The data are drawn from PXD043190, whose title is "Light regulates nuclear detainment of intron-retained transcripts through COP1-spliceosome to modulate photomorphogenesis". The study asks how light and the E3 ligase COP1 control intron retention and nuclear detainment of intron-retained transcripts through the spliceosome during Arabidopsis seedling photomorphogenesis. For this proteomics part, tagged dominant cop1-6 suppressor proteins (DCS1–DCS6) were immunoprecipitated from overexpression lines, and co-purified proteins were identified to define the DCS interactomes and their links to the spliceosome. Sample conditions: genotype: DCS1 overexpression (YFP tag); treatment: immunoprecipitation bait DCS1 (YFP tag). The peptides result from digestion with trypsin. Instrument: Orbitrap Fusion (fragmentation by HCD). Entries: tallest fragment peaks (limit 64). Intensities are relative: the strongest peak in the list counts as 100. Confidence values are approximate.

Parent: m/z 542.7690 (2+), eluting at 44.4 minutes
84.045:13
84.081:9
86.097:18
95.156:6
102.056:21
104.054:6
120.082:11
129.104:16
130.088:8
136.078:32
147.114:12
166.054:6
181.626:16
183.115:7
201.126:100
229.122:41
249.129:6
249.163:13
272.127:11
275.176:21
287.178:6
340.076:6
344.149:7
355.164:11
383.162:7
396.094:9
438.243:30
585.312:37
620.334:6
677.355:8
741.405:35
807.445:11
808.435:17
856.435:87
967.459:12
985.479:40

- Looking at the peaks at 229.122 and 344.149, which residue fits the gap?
  The spacing of 115.027 matches aspartate (D), whose residue mass is 115.027.

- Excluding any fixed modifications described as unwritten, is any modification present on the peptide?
  None.

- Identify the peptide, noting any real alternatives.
  * VEDGVFYGAK	firm, 99%

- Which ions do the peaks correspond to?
  - 201.126: a2
- 856.435: y8
- 229.122: b2
- 985.479: y9
- 585.312: y5
- 741.405: y7
- 136.078: immonium Y
- 438.243: y4
- 275.176: y3
- 102.056: immonium E
- 129.104: y1-H2O
- 84.045: immonium E-H2O
- 147.114: y1
- 967.459: y9-H2O
- 272.127: internal-DGV
- 120.082: immonium F
- 84.081: immonium K-NH3
- 130.088: y1-NH3
- 344.149: b3
- 383.162: b4-H2O

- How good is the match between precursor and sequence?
  The expected m/z is 542.7691, making the error -0.2 ppm.

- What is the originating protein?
  AT2G44210 protein (At2g44210, B9DGK6), residues 203 to 212; number of other genes with the same peptide: 3.

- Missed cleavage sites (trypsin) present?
  Zero missed sites.